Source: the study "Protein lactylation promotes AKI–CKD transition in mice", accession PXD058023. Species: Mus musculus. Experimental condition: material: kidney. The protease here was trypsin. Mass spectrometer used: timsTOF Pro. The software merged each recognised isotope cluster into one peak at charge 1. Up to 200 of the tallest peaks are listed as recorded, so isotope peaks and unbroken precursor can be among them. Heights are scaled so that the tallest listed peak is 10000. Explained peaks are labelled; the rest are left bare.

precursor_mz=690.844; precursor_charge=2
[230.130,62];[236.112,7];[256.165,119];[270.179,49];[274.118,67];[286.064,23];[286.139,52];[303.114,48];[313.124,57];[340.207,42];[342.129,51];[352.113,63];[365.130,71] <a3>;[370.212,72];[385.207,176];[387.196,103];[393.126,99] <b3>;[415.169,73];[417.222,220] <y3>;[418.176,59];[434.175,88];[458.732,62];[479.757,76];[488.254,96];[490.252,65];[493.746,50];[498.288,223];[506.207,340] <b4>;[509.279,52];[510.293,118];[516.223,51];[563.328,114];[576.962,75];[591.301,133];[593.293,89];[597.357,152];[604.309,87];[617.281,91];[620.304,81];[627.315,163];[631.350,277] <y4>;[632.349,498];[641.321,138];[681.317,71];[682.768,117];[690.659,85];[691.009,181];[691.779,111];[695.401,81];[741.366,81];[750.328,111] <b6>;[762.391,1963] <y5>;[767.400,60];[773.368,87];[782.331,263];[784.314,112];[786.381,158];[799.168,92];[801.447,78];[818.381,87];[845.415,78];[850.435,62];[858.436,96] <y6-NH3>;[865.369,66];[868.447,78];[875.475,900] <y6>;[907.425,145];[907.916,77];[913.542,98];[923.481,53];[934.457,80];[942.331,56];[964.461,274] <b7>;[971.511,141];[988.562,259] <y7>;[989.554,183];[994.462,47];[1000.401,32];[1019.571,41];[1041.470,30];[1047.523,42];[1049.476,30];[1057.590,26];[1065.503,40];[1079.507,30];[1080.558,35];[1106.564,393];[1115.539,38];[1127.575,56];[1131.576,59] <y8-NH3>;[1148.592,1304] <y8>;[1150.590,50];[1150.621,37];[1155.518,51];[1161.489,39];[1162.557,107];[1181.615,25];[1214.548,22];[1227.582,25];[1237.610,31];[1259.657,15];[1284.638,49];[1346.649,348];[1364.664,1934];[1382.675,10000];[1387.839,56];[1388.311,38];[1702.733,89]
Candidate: TMC[Carbamidomethyl]LIMK[hydroxyisobutyryl]NQR
Reliability: 90%
Molecular formula: C56H101N17O17S3 | Calculated mass: 1379.6723 Da | Cleavages seen: 6 of 9 | Protein match: Sulfide:quinone oxidoreductase, mitochondrial (Sqor, Q9R112) | Order not fixed by the main ion series: T1-M2, N8-R10